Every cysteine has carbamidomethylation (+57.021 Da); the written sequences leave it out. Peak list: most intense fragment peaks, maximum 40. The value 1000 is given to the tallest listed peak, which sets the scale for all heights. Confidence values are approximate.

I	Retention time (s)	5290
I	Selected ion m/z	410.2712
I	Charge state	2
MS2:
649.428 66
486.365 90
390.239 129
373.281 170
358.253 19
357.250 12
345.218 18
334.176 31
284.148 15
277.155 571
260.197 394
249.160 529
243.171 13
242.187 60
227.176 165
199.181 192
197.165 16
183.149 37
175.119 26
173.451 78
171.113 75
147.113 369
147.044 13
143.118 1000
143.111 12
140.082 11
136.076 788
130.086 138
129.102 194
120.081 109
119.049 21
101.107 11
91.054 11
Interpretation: GLYIILK, 99%
PTMs: none
Theoretical neutral mass: 818.5266 Da
Precursor mass error: +1.5 ppm
Cleavages seen: 5 of 6
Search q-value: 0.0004
Precursor neutral mass: 818.528 Da
Stretches of unproven order: G1-L2
Assignments: 101.107 is immonium K; 129.102 is y1-18; 130.086 is y1-17; 136.076 is immonium Y; 143.118 is a2; 147.113 is y1; 171.113 is b2; 199.181 is int(II-28); 227.176 is int(II); 242.187 is y2-18; 243.171 is y2-17; 249.160 is int(LY-28); 260.197 is y2; 277.155 is int(LY); 334.176 is b3; 373.281 is y3; 390.239 is int(LYI); 486.365 is y4; 649.428 is y5

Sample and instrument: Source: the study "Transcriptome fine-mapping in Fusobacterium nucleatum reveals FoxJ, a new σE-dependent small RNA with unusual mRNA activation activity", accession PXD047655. Organism(s): Fusobacterium nucleatum subsp. nucleatum ATCC 23726. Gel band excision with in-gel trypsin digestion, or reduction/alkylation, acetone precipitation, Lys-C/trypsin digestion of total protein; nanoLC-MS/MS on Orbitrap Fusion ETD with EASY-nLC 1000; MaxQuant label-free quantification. Recorded for this sample: strain: ATCC 23726; material: cells; genome: NZ_CP028109.1. The digestion used trypsin. MS instrument: Orbitrap Fusion | fragmentation: HCD.